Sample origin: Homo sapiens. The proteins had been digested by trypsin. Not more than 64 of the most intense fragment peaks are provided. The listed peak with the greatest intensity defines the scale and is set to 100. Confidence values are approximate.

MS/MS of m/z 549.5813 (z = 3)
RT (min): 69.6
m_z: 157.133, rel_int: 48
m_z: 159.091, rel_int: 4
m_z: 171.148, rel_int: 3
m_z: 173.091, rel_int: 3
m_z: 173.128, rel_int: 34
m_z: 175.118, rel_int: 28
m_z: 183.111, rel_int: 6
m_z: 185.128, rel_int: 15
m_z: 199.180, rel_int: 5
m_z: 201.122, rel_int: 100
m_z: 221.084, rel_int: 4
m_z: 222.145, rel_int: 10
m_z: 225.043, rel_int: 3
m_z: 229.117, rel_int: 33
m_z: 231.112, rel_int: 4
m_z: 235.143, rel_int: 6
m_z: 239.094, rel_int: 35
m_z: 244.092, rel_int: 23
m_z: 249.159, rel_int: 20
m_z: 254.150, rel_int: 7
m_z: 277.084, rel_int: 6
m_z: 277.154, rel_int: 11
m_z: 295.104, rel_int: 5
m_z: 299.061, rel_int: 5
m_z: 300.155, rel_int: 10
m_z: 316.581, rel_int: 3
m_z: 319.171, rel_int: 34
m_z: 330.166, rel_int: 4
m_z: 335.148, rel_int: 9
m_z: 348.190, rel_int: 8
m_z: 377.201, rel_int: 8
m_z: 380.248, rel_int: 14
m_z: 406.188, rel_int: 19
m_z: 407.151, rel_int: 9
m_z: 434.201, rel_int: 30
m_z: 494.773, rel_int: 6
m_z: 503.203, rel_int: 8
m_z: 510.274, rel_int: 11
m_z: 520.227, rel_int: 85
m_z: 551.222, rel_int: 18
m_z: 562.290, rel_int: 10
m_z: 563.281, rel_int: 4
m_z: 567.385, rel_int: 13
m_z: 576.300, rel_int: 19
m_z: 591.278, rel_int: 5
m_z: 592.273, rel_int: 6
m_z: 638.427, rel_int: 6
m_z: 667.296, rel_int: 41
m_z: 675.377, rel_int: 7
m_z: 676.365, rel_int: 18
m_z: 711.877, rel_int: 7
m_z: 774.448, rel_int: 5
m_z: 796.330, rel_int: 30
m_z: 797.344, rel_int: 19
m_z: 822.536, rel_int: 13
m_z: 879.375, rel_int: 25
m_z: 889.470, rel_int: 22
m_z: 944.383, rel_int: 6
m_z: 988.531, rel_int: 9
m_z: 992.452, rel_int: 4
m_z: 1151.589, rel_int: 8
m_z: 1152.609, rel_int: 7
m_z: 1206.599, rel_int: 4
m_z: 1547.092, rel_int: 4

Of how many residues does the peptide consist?
Length: 13 residues.

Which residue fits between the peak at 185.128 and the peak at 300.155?
The gap amounts to 115.027; the matching residue is aspartate (D) at residue mass 115.027.

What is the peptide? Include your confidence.
ALDQYLM(ox)EFNAC(cam)R - 99%

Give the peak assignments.
mz,ion
157.13,a2
175.12,y1
185.13,b2
300.16,b3
335.15,y2
406.19,y3
503.20,y4-NH3
520.23,y4
563.28,a5
591.28,b5
667.30,y5
879.38,y7-CH4SO
992.45,y8-CH4SO

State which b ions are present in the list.
b2, b3 and b5.